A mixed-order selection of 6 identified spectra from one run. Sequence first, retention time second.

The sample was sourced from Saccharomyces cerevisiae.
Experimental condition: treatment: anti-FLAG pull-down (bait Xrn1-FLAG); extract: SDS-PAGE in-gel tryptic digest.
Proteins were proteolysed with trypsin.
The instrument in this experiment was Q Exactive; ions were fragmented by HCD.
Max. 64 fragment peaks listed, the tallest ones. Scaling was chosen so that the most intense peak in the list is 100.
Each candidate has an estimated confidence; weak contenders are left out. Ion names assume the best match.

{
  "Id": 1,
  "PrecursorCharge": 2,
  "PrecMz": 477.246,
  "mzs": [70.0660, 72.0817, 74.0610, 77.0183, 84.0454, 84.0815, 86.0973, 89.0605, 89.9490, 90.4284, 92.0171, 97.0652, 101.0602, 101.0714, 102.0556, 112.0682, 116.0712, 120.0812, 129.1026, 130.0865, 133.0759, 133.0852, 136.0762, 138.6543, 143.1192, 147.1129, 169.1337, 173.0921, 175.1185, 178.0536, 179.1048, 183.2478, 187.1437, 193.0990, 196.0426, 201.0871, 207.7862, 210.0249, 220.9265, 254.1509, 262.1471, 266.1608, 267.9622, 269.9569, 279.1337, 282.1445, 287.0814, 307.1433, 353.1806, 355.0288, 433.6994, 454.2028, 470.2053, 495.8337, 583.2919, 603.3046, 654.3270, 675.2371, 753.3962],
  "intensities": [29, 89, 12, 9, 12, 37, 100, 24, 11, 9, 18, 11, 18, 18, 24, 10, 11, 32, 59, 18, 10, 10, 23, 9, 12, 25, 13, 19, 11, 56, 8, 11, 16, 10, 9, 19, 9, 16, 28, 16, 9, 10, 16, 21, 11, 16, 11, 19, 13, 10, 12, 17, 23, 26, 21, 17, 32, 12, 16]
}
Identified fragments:
* 147.1129 = y1 +K
* 307.1433 = y2 +C[Carbamidomethyl]
* 470.2053 = y3 +Y
* 583.2919 = y4 +L
* 654.3270 = y5 +A
* 753.3962 = y6 +V
* 201.0871 = b2 +EA
* 129.1026 = y1-H2O
* 130.0865 = y1-NH3
* 282.1445 = b3-H2O
* 353.1806 = b4-H2O
* 102.0556 = a1
* 173.0921 = a2
* 72.0817 = V immonium
* 84.0454 = E-H2O immonium
* 84.0815 = K-NH3 immonium
* 86.0973 = L/I immonium
* 136.0762 = Y immonium
Ranked matches:
  EAVALYC[Carbamidomethyl]K - very high
tR = 66.2 min

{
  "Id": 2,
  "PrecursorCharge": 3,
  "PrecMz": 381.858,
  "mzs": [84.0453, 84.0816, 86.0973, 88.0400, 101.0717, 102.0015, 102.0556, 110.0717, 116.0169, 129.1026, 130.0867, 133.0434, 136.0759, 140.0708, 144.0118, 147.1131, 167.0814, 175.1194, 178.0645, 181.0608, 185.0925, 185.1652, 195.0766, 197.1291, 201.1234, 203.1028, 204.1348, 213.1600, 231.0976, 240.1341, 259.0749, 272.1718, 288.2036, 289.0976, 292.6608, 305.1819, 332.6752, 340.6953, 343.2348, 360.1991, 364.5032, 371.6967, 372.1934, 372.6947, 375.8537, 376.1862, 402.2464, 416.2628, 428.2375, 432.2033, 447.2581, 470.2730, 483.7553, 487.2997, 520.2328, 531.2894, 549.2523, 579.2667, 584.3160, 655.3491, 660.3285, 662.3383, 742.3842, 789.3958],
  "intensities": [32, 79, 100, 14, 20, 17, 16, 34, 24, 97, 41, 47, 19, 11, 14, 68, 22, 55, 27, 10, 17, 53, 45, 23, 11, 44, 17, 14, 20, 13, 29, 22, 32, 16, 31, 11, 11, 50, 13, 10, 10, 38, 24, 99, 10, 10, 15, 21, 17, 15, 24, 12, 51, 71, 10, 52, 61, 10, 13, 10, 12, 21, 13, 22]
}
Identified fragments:
* 147.1131 = y1 +K
* 447.2581 = y4 +SNV
* 584.3160 = y5 +H
* 292.6608 = y5^2
* 655.3491 = y6 +A
* 742.3842 = y7 +S
* 371.6967 = y7^2
* 428.2375 = y8^2 +I
* 289.0976 = b2 +C[Carbamidomethyl]Q
* 129.1026 = y1-H2O
* 130.0867 = y1-NH3
* 483.7553 = y9-NH3^2
* 133.0434 = a1
* 375.8537 = p-H2O^3
* 376.1862 = p-NH3^3
* 84.0453 = Q-NH3 immonium
* 84.0816 = K-NH3 immonium
* 86.0973 = L/I immonium
* 101.0717 = Q immonium
* 110.0717 = H immonium
Ranked matches:
  C[Carbamidomethyl]QISAHSNVK - very high
tR = 45.2 min

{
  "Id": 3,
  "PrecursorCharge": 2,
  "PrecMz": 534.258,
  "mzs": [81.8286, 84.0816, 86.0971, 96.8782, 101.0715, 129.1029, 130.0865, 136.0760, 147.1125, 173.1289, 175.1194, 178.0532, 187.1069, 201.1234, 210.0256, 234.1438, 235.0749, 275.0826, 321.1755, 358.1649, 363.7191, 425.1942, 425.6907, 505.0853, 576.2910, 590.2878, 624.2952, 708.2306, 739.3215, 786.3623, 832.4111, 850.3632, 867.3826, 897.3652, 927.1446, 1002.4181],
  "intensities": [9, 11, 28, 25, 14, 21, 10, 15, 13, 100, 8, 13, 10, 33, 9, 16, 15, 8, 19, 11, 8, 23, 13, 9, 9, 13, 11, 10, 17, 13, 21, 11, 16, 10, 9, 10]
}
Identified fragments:
* 147.1125 = y1 +K
* 234.1438 = y2 +S
* 321.1755 = y3 +S
* 624.2952 = y6 +M[Oxidation]GV
* 739.3215 = y7 +D
* 867.3826 = y8 +Q
* 201.1234 = b2 +SL
* 129.1029 = y1-H2O
* 130.0865 = y1-NH3
* 850.3632 = y8-NH3
* 425.1942 = y8-H2O^2
* 173.1289 = a2
* 187.1069 = int(VS)
* 84.0816 = K-NH3 immonium
* 86.0971 = L/I immonium
* 101.0715 = Q immonium
Ranked matches:
  SLQDM[Oxidation]GVSSK - very high
tR = 51.6 min

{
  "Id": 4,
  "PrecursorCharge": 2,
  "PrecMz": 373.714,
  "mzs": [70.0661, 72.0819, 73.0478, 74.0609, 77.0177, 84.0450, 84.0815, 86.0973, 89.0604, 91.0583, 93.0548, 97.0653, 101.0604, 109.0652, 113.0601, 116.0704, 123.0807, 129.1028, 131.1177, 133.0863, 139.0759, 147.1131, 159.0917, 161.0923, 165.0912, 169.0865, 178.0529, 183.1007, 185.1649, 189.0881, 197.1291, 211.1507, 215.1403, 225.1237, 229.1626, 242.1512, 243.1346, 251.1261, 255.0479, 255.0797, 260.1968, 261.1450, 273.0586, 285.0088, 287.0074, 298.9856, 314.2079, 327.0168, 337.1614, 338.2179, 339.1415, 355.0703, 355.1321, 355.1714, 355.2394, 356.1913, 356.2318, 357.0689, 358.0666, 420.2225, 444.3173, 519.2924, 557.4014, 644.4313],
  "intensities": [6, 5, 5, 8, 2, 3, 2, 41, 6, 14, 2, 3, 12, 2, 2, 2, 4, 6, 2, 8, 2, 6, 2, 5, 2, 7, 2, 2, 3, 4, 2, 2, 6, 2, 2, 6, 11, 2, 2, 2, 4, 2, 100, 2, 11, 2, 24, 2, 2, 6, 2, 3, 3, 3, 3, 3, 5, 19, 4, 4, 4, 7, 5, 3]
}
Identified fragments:
* 147.1131 = y1 +K
* 420.2225 = y3 +SW
* 519.2924 = y4 +V
* 129.1028 = y1-H2O
* 72.0819 = V immonium
* 84.0815 = K-NH3 immonium
* 86.0973 = L/I immonium
* 159.0917 = W immonium
Ranked matches:
  GGIVSWK - high
tR = 74.9 min

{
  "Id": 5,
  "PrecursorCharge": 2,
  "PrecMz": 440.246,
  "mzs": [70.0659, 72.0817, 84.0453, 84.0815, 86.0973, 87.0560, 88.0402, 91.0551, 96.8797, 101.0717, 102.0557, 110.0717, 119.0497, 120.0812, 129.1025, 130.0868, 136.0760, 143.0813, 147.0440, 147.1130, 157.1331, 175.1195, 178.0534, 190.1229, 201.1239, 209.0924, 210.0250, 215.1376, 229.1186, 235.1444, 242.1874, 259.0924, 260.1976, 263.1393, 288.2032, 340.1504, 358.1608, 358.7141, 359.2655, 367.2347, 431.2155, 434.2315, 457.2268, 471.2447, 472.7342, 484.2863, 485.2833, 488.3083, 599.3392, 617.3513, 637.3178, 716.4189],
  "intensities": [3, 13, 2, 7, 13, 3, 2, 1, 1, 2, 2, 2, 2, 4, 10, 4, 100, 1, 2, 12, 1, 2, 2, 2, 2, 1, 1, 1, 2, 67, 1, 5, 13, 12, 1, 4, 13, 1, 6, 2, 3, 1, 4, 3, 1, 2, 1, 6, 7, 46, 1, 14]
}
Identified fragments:
* 147.1130 = y1 +K
* 260.1976 = y2 +I
* 359.2655 = y3 +V
* 488.3083 = y4 +E
* 617.3513 = y5 +E
* 716.4189 = y6 +V
* 358.7141 = y6^2
* 263.1393 = b2 +YV
* 129.1025 = y1-H2O
* 130.0868 = y1-NH3
* 242.1874 = y2-H2O
* 599.3392 = y5-H2O
* 235.1444 = a2
* 201.1239 = int(VE-CO)
* 229.1186 = int(VE)
* 259.0924 = int(EE)
* 340.1504 = int(VEE-H2O)
* 358.1608 = int(VEE)
* 457.2268 = int(VEEV)
* 471.2447 = int(EEVI)
* 72.0817 = V immonium
* 84.0453 = E-H2O immonium
* 84.0815 = K-NH3 immonium
* 86.0973 = L/I immonium
* 102.0557 = E immonium
* 136.0760 = Y immonium
Ranked matches:
  YVEEVIK - very high
tR = 66.0 min

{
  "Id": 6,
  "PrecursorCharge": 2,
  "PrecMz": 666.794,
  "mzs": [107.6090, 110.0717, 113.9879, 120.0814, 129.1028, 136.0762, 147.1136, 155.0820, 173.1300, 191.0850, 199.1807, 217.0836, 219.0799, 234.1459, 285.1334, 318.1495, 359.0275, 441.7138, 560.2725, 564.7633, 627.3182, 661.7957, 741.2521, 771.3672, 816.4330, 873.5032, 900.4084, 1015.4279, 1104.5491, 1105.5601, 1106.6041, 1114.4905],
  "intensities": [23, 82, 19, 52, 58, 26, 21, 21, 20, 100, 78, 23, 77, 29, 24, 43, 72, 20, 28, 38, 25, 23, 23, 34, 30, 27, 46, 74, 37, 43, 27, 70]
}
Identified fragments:
* 147.1136 = y1 +K
* 771.3672 = y6
* 900.4084 = y7 +E
* 1015.4279 = y8 +D
* 1114.4905 = y9 +V
* 219.0799 = b2 +M[Oxidation]A
* 318.1495 = b3 +V
* 129.1028 = y1-H2O
* 155.0820 = b2-CH4SO
* 191.0850 = a2
* 120.0814 = F immonium
Ranked matches:
  M[Oxidation]AVDESFFNEK - very high
tR = 82.2 min